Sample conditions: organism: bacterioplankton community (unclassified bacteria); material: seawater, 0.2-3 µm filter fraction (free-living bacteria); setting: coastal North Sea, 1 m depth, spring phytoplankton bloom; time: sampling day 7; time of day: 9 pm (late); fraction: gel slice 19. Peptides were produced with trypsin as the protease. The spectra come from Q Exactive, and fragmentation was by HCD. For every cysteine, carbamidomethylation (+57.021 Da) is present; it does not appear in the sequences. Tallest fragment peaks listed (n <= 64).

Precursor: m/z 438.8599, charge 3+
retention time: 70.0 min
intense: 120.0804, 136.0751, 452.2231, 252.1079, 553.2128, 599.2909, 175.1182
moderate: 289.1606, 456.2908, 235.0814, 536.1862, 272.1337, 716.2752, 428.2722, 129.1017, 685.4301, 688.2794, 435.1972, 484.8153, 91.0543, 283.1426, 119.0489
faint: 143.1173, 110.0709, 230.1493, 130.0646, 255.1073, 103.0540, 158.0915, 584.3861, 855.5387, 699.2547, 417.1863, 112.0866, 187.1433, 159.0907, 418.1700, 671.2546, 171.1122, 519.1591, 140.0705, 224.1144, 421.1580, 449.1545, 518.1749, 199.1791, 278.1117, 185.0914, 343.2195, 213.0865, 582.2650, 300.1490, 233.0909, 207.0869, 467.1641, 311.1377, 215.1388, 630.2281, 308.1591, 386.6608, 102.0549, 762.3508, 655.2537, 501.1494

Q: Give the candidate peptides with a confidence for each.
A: NHWDYFYNR [confident]

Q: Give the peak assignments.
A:
| m/z | ion |
|---|---|
| 175.1182 | y1 |
| 289.1606 | y2 |
| 452.2231 | y3 |
| 599.2909 | y4 |
| 300.1490 | y4^2 |
| 762.3508 | y5 |
| 252.1079 | b2 |
| 553.2128 | b4 |
| 716.2752 | b5 |
| 158.0915 | y1-NH3 |
| 272.1337 | y2-NH3 |
| 435.1972 | y3-NH3 |
| 582.2650 | y4-NH3 |
| 235.0814 | b2-NH3 |
| 421.1580 | b3-NH3 |
| 536.1862 | b4-NH3 |
| 699.2547 | b5-NH3 |
| 224.1144 | a2 |
| 688.2794 | a5 |
| 278.1117 | internal-YN |
| 283.1426 | internal-YF-CO |
| 311.1377 | internal-YF |
| 110.0709 | immonium H |
| 112.0866 | immonium R-NH3 |
| 120.0804 | immonium F |
| 136.0751 | immonium Y |
| 159.0907 | immonium W |

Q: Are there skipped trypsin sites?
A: None present.

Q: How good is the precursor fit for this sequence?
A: The calculated m/z is 438.8599, so the error is +0.1 ppm.

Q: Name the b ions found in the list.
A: b2, b4 and b5.